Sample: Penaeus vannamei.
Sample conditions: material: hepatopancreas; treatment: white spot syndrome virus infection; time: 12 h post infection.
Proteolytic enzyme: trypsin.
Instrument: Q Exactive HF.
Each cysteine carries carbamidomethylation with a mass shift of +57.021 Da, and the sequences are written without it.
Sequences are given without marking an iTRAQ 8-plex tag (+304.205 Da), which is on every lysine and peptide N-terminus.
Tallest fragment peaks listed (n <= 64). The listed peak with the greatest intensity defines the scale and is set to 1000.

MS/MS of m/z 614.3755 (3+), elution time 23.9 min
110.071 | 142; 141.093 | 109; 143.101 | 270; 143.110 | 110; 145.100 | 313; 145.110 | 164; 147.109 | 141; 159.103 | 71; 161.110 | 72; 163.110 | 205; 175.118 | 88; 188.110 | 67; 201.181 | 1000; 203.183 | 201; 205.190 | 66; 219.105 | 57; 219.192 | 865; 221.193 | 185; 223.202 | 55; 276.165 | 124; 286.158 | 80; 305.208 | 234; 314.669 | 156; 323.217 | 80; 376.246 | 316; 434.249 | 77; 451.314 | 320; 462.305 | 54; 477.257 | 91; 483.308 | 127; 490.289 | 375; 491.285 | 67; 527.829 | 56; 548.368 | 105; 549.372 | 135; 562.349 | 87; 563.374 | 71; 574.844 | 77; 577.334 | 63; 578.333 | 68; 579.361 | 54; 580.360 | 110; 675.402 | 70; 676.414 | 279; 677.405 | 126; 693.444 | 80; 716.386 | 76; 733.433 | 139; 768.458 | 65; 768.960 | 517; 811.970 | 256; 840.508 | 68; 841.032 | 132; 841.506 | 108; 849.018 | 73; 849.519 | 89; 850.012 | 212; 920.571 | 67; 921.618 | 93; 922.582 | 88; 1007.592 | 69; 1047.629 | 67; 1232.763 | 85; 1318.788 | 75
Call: ANPEKLEK (very strong)
Modifications: only the fixed ones; Formula: C61[13C]21H141N20[15N]3O23; Precursor error: -7.6 ppm; Intensity explained: 22%; Residues the ladder does not order: P3-E4
Ions assigned:
  305.208 whole tag
  376.246 b1
  451.314 y1
  462.305 a2
  490.289 b2
  562.349 y2-H2O
  563.374 y4^2
  574.844 b5^2
  580.360 y2
  676.414 y6^2
  693.444 y3
  716.386 b4
  733.433 y7^2